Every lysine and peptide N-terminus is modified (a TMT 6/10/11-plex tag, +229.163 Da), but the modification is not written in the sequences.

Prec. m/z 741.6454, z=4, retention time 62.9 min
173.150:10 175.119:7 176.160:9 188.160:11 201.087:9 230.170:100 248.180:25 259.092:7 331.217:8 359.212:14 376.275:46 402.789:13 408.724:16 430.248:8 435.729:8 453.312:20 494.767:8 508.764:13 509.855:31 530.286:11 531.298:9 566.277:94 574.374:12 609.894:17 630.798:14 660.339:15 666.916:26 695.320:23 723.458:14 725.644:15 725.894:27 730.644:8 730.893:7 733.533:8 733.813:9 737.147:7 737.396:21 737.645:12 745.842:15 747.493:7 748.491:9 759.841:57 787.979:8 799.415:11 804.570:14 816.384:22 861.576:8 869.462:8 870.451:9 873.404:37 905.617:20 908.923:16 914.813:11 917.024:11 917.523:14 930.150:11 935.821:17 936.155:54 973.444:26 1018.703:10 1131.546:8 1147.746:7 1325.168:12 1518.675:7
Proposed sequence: EATERAEDEEEINAELTAKK (confidence 0.99)
PTMs: only the fixed ones
Molecular formula: C117[13C]12H214N29[15N]3O46
Theoretical neutral mass: 2962.5704 Da
Backbone bonds with an ion: 18 of 19
From protein: Myosin-1 (MYH1, Q8MJV0)
Position in protein: 924-943
Taxon: Equus caballus
Measured neutral mass: 2962.552 Da
Order not fixed by the main ion series: A6-E7
What each peak is:
376.275  y1
733.533  y2
804.570  y3
402.789  y3++
905.617  y4
453.312  y4++
1018.703  y5
509.855  y5++
1147.746  y6
574.374  y6++
609.894  y7++
666.916  y8++
723.458  y9++
787.979  y10++
917.024  y12++
359.212  b1
430.248  b2
531.298  b3
660.339  b4
408.724  b5++
508.764  b7++
1131.546  b8
566.277  b8++
630.798  b9++
695.320  b10++
1518.675  b11
759.841  b11++
816.384  b12++
873.404  b13++
908.923  b14++
973.444  b15++
799.415  b5-NH3
869.462  b6-H2O
870.451  b6-NH3
435.729  b6-NH3++
331.217  a1
737.147  precursor-H2O++++
737.396  precursor-NH3++++
201.087  AE internal
259.092  EE internal
230.170  tag ion
737.645  precursor-NH3++++ isotope
917.523  y12++ isotope

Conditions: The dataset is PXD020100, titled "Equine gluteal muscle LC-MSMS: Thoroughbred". Sampled organism(s): Equus caballus. The sample: strain: Thoroughbred; material: gluteus medius muscle; mixed groups: 5 RER-susceptible and 5 control horses in one TMT11 multiplex. Cleavage enzyme: trypsin. The instrument used was Q Exactive HF.